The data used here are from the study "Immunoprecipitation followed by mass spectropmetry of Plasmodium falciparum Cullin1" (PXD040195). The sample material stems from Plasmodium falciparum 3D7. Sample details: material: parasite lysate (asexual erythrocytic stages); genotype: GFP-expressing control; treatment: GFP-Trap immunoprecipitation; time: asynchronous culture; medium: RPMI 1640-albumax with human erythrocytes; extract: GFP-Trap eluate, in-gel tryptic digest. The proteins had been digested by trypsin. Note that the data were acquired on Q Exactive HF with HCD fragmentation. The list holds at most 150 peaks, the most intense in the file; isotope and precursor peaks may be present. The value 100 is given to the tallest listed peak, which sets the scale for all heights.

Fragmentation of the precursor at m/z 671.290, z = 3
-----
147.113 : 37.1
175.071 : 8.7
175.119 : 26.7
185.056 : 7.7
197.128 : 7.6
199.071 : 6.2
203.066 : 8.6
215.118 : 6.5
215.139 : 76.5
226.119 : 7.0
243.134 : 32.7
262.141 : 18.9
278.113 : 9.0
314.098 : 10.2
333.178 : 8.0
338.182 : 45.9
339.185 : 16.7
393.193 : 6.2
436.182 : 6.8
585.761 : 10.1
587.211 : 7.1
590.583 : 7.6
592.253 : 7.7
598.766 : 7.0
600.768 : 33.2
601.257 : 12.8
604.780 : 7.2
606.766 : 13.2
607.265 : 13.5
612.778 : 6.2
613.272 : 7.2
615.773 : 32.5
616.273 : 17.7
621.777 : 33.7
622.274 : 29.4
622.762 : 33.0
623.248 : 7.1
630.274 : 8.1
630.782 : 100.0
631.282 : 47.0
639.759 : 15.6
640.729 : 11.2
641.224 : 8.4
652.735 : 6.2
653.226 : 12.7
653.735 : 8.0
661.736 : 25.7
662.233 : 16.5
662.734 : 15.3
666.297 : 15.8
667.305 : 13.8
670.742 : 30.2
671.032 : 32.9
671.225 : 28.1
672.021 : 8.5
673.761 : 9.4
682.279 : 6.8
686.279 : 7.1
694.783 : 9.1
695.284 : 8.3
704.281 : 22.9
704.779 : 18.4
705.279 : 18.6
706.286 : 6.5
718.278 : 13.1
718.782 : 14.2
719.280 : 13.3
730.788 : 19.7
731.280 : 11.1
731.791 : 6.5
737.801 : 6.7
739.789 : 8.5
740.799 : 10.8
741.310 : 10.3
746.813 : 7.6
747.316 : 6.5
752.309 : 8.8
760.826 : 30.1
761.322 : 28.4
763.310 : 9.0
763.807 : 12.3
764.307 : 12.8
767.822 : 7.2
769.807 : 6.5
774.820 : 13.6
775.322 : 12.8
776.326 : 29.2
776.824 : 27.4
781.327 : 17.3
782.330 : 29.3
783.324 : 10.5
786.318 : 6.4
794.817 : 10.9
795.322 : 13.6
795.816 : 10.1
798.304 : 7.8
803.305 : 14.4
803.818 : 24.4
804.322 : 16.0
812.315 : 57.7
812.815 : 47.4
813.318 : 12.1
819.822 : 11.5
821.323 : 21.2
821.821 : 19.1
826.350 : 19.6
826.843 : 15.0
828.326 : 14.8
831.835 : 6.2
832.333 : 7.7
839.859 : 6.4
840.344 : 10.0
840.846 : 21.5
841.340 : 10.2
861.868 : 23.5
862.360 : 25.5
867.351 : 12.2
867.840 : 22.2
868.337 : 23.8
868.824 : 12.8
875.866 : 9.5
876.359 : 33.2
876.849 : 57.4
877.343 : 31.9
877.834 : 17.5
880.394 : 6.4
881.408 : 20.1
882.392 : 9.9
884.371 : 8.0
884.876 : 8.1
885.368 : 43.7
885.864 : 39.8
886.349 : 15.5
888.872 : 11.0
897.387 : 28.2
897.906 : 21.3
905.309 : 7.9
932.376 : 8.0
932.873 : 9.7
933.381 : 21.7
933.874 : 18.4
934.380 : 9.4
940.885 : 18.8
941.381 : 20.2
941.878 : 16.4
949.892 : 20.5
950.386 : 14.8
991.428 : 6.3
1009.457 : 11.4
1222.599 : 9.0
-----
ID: not identified
Observed mass: 2010.848 Da